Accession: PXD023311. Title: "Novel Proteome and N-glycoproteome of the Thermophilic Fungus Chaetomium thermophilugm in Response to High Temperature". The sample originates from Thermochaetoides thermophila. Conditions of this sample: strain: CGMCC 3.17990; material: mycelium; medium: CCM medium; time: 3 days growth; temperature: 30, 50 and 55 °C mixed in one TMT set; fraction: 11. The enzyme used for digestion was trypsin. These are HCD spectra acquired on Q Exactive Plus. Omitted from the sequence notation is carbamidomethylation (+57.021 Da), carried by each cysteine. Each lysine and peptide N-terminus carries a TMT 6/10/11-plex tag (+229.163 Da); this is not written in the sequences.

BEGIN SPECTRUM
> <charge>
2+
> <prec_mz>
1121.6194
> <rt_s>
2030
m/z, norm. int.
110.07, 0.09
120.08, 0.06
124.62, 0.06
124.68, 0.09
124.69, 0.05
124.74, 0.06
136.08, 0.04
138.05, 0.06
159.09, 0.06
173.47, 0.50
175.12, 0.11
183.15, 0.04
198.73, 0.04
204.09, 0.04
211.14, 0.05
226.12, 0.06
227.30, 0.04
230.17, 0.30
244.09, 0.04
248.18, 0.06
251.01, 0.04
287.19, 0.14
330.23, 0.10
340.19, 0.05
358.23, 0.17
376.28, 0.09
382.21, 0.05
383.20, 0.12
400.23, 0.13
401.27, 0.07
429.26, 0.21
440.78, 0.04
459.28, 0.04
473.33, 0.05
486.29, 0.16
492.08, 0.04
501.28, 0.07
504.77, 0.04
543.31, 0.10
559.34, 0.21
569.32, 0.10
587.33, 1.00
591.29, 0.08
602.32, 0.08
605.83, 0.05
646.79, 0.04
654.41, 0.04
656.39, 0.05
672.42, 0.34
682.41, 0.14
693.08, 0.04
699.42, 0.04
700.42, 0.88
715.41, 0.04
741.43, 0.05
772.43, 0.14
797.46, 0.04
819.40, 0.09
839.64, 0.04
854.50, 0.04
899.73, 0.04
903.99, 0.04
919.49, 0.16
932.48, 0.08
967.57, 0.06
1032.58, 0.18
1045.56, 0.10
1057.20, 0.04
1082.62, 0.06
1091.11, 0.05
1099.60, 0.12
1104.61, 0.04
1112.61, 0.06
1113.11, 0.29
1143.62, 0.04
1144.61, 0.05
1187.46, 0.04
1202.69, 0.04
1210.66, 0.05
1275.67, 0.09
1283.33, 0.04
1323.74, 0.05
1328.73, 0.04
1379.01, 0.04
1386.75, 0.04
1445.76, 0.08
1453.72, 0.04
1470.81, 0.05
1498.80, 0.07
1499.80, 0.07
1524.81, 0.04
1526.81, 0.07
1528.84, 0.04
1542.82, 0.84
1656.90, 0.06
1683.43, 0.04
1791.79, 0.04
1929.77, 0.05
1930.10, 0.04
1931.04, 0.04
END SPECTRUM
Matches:
  GAAGTIPGLNELFGITTPQR | 0.99
Molecular formula: C97[13C]4H165N26[15N]O30
Precursor mass error: -3.5 ppm
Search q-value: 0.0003
Taxon: Chaetomium thermophilum
Measured neutral mass: 2241.224 Da
Assignments: 175.12 [y1]; 400.23 [y3]; 501.28 [y4]; 602.32 [y5]; 715.41 [y6]; 772.43 [y7]; 919.49 [y8]; 1032.58 [y9]; 1275.67 [y11]; 1445.76 [y13]; 1542.82 [y14]; 287.19 [b1]; 358.23 [b2]; 429.26 [b3]; 486.29 [b4]; 587.33 [b5]; 700.42 [b6]; 797.46 [b7]; 967.57 [b9]; 1210.66 [b11]; 1323.74 [b12]; 1470.81 [b13]; 383.20 [y3-NH3]; 1143.62 [y10-H2O]; 1144.61 [y10-NH3]; 1524.81 [y14-H2O]; 569.32 [b5-H2O]; 682.41 [b6-H2O]; 330.23 [a2]; 401.27 [a3]; 559.34 [a5]; 672.42 [a6]; 1112.61 [p-H2O^2]; 1113.11 [p-NH3^2]; 183.15 [int IP-CO]; 211.14 [int IP]; 226.12 [int PQ]; 244.09 [int NE]; 382.21 [int PGLN]; 120.08 [immonium F]; 230.17 [whole tag]